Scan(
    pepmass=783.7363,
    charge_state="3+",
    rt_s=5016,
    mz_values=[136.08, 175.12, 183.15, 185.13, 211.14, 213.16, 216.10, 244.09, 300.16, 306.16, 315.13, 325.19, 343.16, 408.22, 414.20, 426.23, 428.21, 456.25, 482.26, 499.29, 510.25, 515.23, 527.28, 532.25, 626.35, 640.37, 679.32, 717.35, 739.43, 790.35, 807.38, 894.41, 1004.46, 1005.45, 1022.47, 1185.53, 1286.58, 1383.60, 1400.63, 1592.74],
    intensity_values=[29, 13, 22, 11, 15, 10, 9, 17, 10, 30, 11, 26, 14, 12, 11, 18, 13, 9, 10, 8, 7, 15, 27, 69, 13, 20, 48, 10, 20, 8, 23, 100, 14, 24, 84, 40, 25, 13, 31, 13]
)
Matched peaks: 175.12 is y1, 306.16 is y2, 532.25 is y4, 679.32 is y5, 807.38 is y6, 894.41 is y7, 1022.47 is y8, 1185.53 is y9, 1286.58 is y10, 1400.63 is y11, 185.13 is b2, 300.16 is b3, 428.21 is b4, 527.28 is b5, 640.37 is b6, 739.43 is b7, 515.23 is y4-17, 790.35 is y6-17, 1004.46 is y8-18, 1005.45 is y8-17, 1383.60 is y11-17, 510.25 is b5-17, 499.29 is a5, 183.15 is int. PL-28, 211.14 is int. PL, 213.16 is int. VL, 216.10 is int. NT, 244.09 is int. DQ, 315.13 is int. ADQ, 325.19 is int. PLN, 343.16 is int. DQV, 414.20 is int. ADQV, 426.23 is int. PLNT, 456.25 is int. DQVL, 717.35 is int. PLNTYQ, 136.08 is imm Y
Sequences that fit:
1) LADQVLVPLNTYQSQFPEMR [very high]
Elemental formula: C105H165N27O32S
Mass error: +1.5 ppm
Backbone bonds with an ion: 16 of 19
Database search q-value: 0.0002
Protein's organism: Apis mellifera
Order not fixed by the main ion series: L1-A2, P8-L9, P17-E18

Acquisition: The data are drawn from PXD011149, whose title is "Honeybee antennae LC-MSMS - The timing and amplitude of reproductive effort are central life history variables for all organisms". The origin of the sample is Apis mellifera. The digest was prepared with trypsin. Mass spectrometer used: Q Exactive.